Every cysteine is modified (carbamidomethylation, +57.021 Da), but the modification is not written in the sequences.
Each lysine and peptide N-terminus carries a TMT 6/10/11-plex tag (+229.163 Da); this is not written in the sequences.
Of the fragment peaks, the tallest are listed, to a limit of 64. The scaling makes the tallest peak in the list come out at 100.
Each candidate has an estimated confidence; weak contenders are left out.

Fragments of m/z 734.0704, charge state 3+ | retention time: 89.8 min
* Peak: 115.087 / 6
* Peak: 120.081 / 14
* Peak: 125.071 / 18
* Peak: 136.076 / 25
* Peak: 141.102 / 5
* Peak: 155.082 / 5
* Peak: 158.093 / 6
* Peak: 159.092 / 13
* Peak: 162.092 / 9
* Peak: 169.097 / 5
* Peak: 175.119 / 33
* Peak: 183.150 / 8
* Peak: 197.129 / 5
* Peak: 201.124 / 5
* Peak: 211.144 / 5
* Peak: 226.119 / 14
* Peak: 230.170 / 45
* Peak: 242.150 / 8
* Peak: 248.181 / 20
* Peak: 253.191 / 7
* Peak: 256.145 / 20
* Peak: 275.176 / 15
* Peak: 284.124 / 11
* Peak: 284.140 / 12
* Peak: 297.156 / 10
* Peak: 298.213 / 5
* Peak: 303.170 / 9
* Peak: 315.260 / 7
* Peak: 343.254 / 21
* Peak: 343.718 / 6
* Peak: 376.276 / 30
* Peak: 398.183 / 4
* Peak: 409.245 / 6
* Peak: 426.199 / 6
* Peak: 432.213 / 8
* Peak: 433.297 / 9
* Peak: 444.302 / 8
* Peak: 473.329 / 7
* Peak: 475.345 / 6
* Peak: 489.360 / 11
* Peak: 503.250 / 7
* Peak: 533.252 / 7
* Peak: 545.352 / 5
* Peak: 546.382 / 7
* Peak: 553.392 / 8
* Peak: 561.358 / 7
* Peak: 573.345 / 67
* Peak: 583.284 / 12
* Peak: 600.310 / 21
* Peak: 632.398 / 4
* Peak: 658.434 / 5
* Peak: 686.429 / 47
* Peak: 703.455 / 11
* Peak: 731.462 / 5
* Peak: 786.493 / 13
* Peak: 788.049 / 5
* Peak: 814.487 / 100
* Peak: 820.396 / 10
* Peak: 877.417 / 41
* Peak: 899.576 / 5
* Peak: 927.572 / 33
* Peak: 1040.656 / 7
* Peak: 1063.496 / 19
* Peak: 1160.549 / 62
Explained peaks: {"imm. Y": 136.076, "y1-NH3": 158.093, "imm. W": 159.092, "y1": 175.119, "int(LP-CO)": 183.150, "int(LP)": 211.144, "int(PQ)": 226.119, "tag ion": 230.170, "int(LQ)": 242.150, "int(PW-CO)": 256.145, "int(PW)": 284.140, "int(PQA)": 297.156, "a1": 315.260, "b1": 343.254, "int(PWGG)": 398.183, "int(PQAE)": 426.199, "b2": 444.302, "a3": 545.352, "b3": 573.345, "y5-NH3": 583.284, "y5": 600.310, "a4": 658.434, "b4": 686.429, "a5": 786.493, "b5": 814.487, "y7": 820.396, "y8": 877.417, "a6": 899.576, "b6": 927.572, "b7": 1040.656, "y9": 1063.496, "y10": 1160.549}
Leading candidate: LTELQLLPWGGYPQAER (prob. 99%)
Monoisotopic mass: 2199.1891 Da
Precursor error: +0.1 ppm
Intensity explained: 71%
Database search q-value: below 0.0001
Observed mass: 2199.189 Da

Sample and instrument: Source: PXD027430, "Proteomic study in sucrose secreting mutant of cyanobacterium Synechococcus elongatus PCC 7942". The sample under study is from Synechococcus elongatus PCC 7942 = FACHB-805. The sample: strain: PCC 7942. The protein sample was treated with trypsin for digestion. Acquisition instrument: Q Exactive HF.